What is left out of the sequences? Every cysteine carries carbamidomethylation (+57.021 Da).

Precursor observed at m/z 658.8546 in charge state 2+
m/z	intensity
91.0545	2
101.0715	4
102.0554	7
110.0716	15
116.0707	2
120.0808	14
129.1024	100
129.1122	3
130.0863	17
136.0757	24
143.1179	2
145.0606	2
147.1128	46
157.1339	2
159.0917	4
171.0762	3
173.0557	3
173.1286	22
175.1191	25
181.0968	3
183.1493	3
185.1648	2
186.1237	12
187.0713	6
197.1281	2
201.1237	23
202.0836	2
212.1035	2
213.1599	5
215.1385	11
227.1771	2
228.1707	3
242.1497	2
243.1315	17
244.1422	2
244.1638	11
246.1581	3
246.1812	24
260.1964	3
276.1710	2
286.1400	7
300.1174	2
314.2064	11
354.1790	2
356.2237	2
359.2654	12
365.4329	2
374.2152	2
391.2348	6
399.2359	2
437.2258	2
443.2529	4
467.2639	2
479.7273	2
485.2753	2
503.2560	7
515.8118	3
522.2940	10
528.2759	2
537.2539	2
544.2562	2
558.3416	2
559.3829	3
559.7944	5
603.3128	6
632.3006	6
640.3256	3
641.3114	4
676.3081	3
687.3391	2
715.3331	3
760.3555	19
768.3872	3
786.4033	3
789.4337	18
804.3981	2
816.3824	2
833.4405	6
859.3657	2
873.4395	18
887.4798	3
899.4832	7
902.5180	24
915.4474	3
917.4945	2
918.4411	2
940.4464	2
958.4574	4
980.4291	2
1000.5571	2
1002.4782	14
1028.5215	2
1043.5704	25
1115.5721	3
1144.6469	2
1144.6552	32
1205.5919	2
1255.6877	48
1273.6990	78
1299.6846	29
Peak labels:
147.1128 y1+ +K
246.1812 y2+ +V
359.2654 y3+ +L
559.3829 y5+ +TV
789.4337 y7+ +DD
902.5180 y8+ +L
515.8118 y9++ +K
1144.6552 y11+ +GG
173.0557 b1+ +(carb)-E
528.2759 b5+
958.4574 b9+
479.7273 b9++
129.1024 y1-H2O+
130.0863 y1-NH3+
228.1707 y2-H2O+
443.2529 y8-NH3++
940.4464 b9-H2O+
145.0606 a1+
202.0836 a2+
314.2064 internal TVL
102.0554 imm E
Match: (carb)-EGGKLDDTVLVK
P(correct): 90%
Alternative assignments: n/a
Calculated mass: 1315.6983 Da; Precursor error: -2.8 ppm; Neutral mass: 1315.695 Da; Stretches of unproven order: T8-V9

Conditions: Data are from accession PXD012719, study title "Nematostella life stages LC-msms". Material from Nematostella vectensis was analysed. The peptides come from proteins digested with trypsin. Spectra were acquired on Q Exactive. Where isotope peaks gave a fragment's charge, it was converted to its singly charged m/z.